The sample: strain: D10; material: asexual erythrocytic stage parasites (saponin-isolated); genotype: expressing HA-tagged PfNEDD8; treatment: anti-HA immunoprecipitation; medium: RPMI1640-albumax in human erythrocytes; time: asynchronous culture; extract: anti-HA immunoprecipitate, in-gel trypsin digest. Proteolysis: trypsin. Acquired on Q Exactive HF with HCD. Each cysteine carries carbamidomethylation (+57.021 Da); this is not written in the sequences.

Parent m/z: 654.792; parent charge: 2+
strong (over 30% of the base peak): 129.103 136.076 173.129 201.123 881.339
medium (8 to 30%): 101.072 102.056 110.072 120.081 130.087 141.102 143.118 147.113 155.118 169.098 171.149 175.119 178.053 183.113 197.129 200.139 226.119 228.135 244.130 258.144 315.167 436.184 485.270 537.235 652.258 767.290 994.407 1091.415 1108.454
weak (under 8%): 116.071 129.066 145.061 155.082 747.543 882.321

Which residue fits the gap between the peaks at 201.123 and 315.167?
Difference 114.044, in line with asparagine (N) (residue mass 114.043).

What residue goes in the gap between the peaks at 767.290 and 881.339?
Delta = 114.049; match: asparagine (N) (residue mass 114.043).

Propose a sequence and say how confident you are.
SLNLNDDTCEK, probability 99%

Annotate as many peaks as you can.
147.113 (y1), 436.184 (y3), 537.235 (y4), 652.258 (y5), 767.290 (y6), 881.339 (y7), 994.407 (y8), 1108.454 (y9), 201.123 (b2), 315.167 (b3), 129.103 (y1-H2O), 130.087 (y1-NH3), 258.144 (y2-H2O), 1091.415 (y9-NH3), 183.113 (b2-H2O), 173.129 (a2), 200.139 (internal-LN-CO), 228.135 (internal-LN), 102.056 (imm. E)

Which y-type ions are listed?
y1, y3, y4, y5, y6, y7, y8 and y9.

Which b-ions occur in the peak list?
b2 and b3.

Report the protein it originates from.
Cullin-1, putative (PF3D7_0811000, Q8IAU5), residues 244 to 254.

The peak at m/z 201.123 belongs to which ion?
The ion at m/z 201.123 is b2, corresponding to the first 2 residues (SL), charge 1+.